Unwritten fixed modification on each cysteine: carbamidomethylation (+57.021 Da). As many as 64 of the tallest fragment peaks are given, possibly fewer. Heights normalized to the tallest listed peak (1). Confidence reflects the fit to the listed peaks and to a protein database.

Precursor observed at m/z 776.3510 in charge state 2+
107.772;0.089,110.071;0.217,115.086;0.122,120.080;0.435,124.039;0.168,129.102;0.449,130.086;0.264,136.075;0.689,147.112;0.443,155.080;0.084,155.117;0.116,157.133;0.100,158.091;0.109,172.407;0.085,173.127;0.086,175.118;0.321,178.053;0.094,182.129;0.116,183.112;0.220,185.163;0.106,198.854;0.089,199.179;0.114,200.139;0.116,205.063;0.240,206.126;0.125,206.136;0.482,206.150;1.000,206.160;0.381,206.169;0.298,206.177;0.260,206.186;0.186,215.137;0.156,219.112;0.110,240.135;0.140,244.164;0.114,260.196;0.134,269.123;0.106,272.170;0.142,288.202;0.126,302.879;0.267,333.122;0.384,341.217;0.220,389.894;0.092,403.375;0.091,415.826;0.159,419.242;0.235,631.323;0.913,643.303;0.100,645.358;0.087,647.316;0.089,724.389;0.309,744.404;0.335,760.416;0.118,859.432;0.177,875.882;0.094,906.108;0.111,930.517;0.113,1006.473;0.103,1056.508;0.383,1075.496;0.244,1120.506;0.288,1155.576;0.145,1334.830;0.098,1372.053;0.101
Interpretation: GM(ox)QVNM(ox)DIPDMLR
P(correct): 99%
Modifications: oxidation on M2 and oxidation on M6 | Calculated mass: 1550.6891 Da | Bond coverage: 10 of 12 | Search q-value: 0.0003 | Taxon: Mus musculus | Measured neutral mass: 1550.687 Da | Stretches of unproven order: G1-M2, P9-D10
Ions assigned:
107.772;0.089 (n/a),110.071;0.217 (n/a),115.086;0.122 (n/a),120.080;0.435 (n/a),124.039;0.168 (n/a),129.102;0.449 (n/a),130.086;0.264 (n/a),136.075;0.689 (n/a),147.112;0.443 (n/a),155.080;0.084 (n/a),155.117;0.116 (n/a),157.133;0.100 (n/a),158.091;0.109 (y1-17),172.407;0.085 (n/a),173.127;0.086 (n/a),175.118;0.321 (y1),178.053;0.094 (n/a),182.129;0.116 (n/a),183.112;0.220 (n/a),185.163;0.106 (n/a),198.854;0.089 (n/a),199.179;0.114 (n/a),200.139;0.116 (n/a),205.063;0.240 (b2),206.126;0.125 (n/a),206.136;0.482 (n/a),206.150;1.000 (n/a),206.160;0.381 (n/a),206.169;0.298 (n/a),206.177;0.260 (n/a),206.186;0.186 (n/a),215.137;0.156 (n/a),219.112;0.110 (n/a),240.135;0.140 (n/a),244.164;0.114 (n/a),260.196;0.134 (n/a),269.123;0.106 (b3-64),272.170;0.142 (n/a),288.202;0.126 (y2),302.879;0.267 (n/a),333.122;0.384 (b3),341.217;0.220 (n/a),389.894;0.092 (n/a),403.375;0.091 (n/a),415.826;0.159 (n/a),419.242;0.235 (y3),631.323;0.913 (y5),643.303;0.100 (n/a),645.358;0.087 (n/a),647.316;0.089 (n/a),724.389;0.309 (n/a),744.404;0.335 (y6),760.416;0.118 (n/a),859.432;0.177 (y7),875.882;0.094 (n/a),906.108;0.111 (n/a),930.517;0.113 (n/a),1006.473;0.103 (y8),1056.508;0.383 (y9-64),1075.496;0.244 (n/a),1120.506;0.288 (y9),1155.576;0.145 (y10-64),1334.830;0.098 (n/a),1372.053;0.101 (n/a)

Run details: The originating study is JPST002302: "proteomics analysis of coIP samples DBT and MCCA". The sample was taken from Mus musculus. The sample: treatment: anti-DBT antibody pull-down. The proteins were cleaved with trypsin. Spectra were recorded on Q Exactive using HCD fragmentation.